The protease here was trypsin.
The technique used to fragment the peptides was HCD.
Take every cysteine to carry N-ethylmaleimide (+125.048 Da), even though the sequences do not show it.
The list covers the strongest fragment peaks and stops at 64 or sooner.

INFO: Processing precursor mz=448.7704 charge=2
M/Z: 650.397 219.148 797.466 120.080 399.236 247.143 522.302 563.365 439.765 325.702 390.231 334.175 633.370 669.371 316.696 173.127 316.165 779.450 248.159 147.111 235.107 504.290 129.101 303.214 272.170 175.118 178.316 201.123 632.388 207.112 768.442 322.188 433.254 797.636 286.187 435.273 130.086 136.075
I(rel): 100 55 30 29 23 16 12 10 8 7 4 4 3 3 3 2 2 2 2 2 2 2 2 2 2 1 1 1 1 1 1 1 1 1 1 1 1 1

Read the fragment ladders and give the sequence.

The precursor appears at m/z 448.7704 with charge 2+; its neutral mass is 895.526 Da.

Stepping through the y ions from the C-terminus, beginning from water plus a proton (19.018):
y1 147.111: +128.093 = K
y2 303.214: +156.103 = R
y4 563.365: +260.151 = maybe F + L/I; order not shown
y5 650.397: +87.032 = S
y6 797.466: +147.069 = F
What is left from the last y ion to MH+: 99.07 = V

From the N-terminus, the b series, with one proton (1.007) as its origin:
b2 247.143: +246.136 = maybe F + V; order not shown
b3 334.175: +87.032 = S

Combined: VFS{260.151}RK. These steps give only the mass of each gap.

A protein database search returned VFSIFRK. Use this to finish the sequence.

260.151: IF, 260.152 by calculation
Its calculated mass is 895.528 Da, and the precursor gives 895.526.

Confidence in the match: 98%
Interpreted peaks: y1 at 147.11, y2 at 303.21, y4 at 563.37, y5 at 650.40, y5^2+ at 325.70, y6 at 797.47, y6^2+ at 399.24, b2 at 247.14, b3 at 334.18, y1-H2O at 129.10, y1-NH3 at 130.09, y2-NH3 at 286.19, y3-NH3 at 433.25, y5-H2O at 632.39, y5-NH3 at 633.37, y5-H2O^2+ at 316.70, y6-H2O at 779.45, y6-H2O^2+ at 390.23, b3-H2O at 316.17, a2 at 219.15, p-H2O^2+ at 439.77, internal SI-CO at 173.13, internal SI at 201.12, internal FS-CO at 207.11, internal FS at 235.11, internal SIFR at 504.29, F immonium at 120.08